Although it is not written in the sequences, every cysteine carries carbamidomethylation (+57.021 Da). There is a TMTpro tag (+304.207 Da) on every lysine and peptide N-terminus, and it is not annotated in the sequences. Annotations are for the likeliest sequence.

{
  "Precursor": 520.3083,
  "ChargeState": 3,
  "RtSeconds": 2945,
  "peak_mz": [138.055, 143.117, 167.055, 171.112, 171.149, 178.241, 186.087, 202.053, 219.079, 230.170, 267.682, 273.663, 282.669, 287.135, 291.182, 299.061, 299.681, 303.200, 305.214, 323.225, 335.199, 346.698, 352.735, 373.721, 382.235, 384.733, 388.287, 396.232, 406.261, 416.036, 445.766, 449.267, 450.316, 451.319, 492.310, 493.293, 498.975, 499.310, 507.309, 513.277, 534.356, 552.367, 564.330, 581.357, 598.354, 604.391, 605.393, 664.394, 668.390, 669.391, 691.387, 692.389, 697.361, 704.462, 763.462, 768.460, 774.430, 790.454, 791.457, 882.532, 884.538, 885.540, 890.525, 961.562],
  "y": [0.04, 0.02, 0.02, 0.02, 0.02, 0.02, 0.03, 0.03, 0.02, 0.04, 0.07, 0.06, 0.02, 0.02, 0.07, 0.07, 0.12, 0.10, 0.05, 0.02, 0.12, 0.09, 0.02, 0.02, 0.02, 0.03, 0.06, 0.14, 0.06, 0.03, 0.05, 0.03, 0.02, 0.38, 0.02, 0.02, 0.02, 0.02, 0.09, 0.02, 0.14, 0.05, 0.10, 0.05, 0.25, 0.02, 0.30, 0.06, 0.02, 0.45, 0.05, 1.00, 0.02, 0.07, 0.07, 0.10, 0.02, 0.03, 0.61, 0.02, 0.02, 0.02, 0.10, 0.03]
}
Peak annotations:
- 143.12: int VA-28
- 171.11: int VA
- 186.09: int GQ
- 219.08: int AM[Oxidation]
- 267.68: y2-64^2
- 287.14: int TGQ
- 299.68: y2^2
- 303.20: y3-64^2
- 305.21: cleaved tag
- 335.20: y3^2
- 352.74: y4-64^2
- 384.73: y4^2
- 406.26: b1
- 451.32: y1
- 498.98: precursor-64^3
- 499.31: precursor-64^3 isotope
- 507.31: b2
- 534.36: y2-64
- 564.33: b3
- 598.35: y2
- 605.39: y3-64
- 664.39: a4
- 669.39: y3
- 692.39: b4
- 704.46: y4-64
- 763.46: a5
- 768.46: y4
- 774.43: b5-17
- 791.46: b5
- 890.53: b6
- 961.56: b7
Top hit: TTGQVVAM[Oxidation]K (very strong, 99%)
PTMs: oxidation on M8; Calculated mass: 1557.9046 Da; Precursor error: -1.0 ppm; Matched intensity: 79%; Backbone bonds with an ion: 8 of 8; Source protein: Cyclin-dependent kinase 1 (CDK1, P06493); Species: Homo sapiens; Neutral mass: 1557.903 Da; Stretches of unproven order: none

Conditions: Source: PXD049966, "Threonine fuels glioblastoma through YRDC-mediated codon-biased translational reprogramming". Derived from Homo sapiens. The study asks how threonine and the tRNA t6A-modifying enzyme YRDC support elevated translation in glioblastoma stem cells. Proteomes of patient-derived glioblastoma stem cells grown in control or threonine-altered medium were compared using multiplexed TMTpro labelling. The sample: strain: GSC456; material: glioblastoma stem cells; health: glioblastoma; fraction: 04. The proteins underwent trypsin digestion. Acquisition: HCD on Orbitrap Fusion Lumos.